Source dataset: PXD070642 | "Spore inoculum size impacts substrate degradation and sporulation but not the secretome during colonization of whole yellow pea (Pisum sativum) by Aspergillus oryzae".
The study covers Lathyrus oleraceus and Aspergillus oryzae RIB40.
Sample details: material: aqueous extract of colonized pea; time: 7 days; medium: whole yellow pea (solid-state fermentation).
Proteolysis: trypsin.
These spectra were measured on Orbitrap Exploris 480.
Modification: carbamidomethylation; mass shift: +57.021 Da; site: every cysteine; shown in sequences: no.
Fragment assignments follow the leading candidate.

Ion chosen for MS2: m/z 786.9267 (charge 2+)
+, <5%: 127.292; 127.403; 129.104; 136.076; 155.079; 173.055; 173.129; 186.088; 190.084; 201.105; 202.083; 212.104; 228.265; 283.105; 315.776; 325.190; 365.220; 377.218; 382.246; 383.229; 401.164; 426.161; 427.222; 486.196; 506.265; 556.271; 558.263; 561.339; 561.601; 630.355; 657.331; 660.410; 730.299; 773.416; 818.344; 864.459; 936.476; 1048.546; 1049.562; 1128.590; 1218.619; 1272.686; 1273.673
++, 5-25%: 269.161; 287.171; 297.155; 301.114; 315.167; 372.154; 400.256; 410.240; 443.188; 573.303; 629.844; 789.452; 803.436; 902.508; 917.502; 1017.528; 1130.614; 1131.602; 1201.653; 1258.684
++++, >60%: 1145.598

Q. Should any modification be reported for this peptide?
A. No modifications to list.

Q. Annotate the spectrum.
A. 377.218: y3 +TTR, 561.339: y5 +AL, 660.410: y6 +V, 789.452: y7 +E, 917.502: y8 +Q, 1048.546: y9 +M, 1145.598: y10 +P, 573.303: y10++, 1258.684: y11 +L, 629.844: y11++, 202.083: b3 +GGS, 315.167: b4 +I, 1128.590: y10-NH3, 297.155: b4-H2O, 410.240: b5-H2O, 287.171: a4

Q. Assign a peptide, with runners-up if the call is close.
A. GGSILPMQEVALTTR
How sure: firm, 99%
Other possibilities: none found
Probably co-isolated: DGQAAIDVPSLEMVK [z=2] - 173.055: b2, 301.114: b3, 372.154: b4, 443.188: b5, 506.265: y4, 556.271: b6, 803.436: y7, 902.508: y8, 1017.528: y9, 1130.614: y10, 1201.653: y11, 1272.686: y12